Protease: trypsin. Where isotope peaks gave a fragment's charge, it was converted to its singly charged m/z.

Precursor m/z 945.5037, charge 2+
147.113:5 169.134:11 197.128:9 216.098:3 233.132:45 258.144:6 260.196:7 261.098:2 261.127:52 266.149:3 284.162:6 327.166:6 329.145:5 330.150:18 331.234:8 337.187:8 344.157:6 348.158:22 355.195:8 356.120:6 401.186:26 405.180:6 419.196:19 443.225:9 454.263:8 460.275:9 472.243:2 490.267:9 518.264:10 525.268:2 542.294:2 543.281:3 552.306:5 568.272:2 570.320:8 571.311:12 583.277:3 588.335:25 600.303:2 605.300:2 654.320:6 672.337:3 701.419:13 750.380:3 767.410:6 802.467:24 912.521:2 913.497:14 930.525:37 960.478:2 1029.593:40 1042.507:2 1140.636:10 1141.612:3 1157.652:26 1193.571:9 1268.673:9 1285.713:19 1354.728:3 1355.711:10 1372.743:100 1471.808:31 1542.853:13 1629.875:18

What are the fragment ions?
147.113: y1 +K, 260.196: y2 +L, 331.234: y3 +A, 460.275: y4 +E, 588.335: y5 +Q, 701.419: y6 +I, 802.467: y7 +T, 930.525: y8 +Q, 1029.593: y9 +V, 1157.652: y10 +Q, 1285.713: y11 +Q, 1372.743: y12 +S, 1471.808: y13 +V, 1542.853: y14 +A, 1629.875: y15 +S, 261.127: b2 +M[Oxidation]L, 348.158: b3 +S, 419.196: b4 +A, 518.264: b5 +V, 605.300: b6 +S, 960.478: b9 +QQV, 570.320: y5-H2O, 571.311: y5-NH3, 912.521: y8-H2O, 913.497: y8-NH3, 1140.636: y10-NH3, 1268.673: y11-NH3, 1354.728: y12-H2O, 1355.711: y12-NH3, 197.128: b2-CH4SO, 284.162: b3-CH4SO, 330.150: b3-H2O, 355.195: b4-CH4SO, 401.186: b4-H2O, 454.263: b5-CH4SO, 233.132: a2, 490.267: a5, 216.098: internal SQ, 258.144: internal SAV, 329.145: internal QEA, 344.157: internal SQQ, 443.225: internal VSQQ, 472.243: internal TIQE

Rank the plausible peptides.
M[Oxidation]LSAVSQQVQTIQEALK [99%]

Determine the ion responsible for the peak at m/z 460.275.
m/z 460.275: y4, the last 4 residues (EALK), charge 1+.